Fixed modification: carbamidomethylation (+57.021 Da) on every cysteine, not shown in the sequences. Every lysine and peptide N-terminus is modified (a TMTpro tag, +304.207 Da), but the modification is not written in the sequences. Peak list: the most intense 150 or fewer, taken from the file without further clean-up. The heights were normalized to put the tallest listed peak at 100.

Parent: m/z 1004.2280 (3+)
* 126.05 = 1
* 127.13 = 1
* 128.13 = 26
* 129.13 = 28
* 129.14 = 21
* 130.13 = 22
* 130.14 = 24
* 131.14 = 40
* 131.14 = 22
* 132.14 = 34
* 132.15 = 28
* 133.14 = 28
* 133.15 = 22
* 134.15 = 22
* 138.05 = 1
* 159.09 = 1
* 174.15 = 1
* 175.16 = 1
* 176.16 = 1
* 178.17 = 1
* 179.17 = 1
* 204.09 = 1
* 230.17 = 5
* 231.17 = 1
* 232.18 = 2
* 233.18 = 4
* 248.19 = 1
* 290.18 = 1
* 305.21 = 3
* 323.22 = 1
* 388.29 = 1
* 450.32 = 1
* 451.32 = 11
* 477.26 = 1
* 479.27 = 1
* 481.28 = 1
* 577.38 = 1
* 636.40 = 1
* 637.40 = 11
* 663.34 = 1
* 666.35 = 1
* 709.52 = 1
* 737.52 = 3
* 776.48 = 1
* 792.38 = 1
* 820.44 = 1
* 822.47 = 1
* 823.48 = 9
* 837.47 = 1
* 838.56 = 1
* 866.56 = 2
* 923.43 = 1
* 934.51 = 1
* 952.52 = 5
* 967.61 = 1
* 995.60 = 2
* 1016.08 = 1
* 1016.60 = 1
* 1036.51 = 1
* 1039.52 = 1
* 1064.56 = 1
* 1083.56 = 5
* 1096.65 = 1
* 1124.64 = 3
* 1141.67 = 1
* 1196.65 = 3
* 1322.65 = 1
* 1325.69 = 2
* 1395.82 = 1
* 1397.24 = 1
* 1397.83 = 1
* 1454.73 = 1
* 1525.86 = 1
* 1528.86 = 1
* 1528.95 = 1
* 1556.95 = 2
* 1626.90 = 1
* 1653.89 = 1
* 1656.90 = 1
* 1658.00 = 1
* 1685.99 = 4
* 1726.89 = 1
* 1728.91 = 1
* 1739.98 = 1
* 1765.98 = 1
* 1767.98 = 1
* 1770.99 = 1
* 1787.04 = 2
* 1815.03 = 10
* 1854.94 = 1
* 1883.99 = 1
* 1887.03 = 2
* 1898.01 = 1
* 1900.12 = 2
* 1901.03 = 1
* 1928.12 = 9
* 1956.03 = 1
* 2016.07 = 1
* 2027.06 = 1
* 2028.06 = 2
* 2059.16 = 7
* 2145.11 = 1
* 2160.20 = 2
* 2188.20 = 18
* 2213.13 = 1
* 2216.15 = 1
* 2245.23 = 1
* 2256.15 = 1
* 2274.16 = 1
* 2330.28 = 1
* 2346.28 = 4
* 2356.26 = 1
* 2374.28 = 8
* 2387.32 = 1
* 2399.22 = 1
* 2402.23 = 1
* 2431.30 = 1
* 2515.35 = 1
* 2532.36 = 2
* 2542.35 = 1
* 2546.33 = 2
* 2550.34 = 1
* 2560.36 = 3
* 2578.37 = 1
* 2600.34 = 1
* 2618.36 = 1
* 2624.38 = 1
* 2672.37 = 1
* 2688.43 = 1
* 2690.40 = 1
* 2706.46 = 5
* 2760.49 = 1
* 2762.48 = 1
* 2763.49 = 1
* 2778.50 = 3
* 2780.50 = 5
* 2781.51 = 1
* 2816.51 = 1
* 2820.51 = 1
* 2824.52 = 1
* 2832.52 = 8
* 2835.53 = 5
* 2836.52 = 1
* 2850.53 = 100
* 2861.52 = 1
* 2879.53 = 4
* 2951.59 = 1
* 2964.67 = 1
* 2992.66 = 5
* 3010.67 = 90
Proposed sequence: KEEEKEELMEWWK (confidence 0.99)
Modified residues: only the fixed ones; Precursor mass error: -0.2 ppm; Explained intensity: 74%; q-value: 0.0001; Precursor neutral mass: 3009.662 Da; Stretches of unproven order: none
Matched peaks: precursor 3010.67, reporter ion 131.14, reporter ion 132.14, reporter ion 133.14, reporter ion 132.15, reporter ion 129.13, reporter ion 128.13, reporter ion 130.14, reporter ion 133.15, reporter ion 134.15, reporter ion 130.13, reporter ion 131.14, reporter ion 129.14, b10 2188.20, y2 637.40, y1 451.32, b7 1815.03, b8 1928.12, y3 823.48, b11 2374.28, b9 2059.16, y4 952.52, y5 1083.56, a11 2346.28, b6 1685.99, b12 2560.36, intact tag 305.21, y6 1196.65, b1 737.52, b4 1124.64, b5 1556.95, a12 2532.36, b3 995.60, a8 1900.12, a10 2160.20, y7 1325.69, b2 866.56, a7 1787.04, y9 1887.03, y12 2274.16, y8 1454.73, y4-18 934.51, y11 2145.11, y10 2016.07, a6 1658.00, a5 1528.95, immonium W 159.09, y7^2 663.34, y11-17^2 1064.56, b11-18 2356.26, a4 1096.65, a1 709.52, reporter ion 127.13, y12-18 2256.15, a3 967.61, internal EEEK 820.44, b12-18 2542.35, a2 838.56

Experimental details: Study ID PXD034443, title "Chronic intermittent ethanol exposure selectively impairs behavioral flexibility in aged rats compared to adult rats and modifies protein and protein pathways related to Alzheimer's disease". The specimen is from Rattus norvegicus. The sample: material: hippocampus; time: aged (70 weeks old at start); tmt mix: ethanol gavage and water gavage rats; fraction: 3. Proteolytic enzyme: trypsin. Acquisition was done on Q Exactive HF.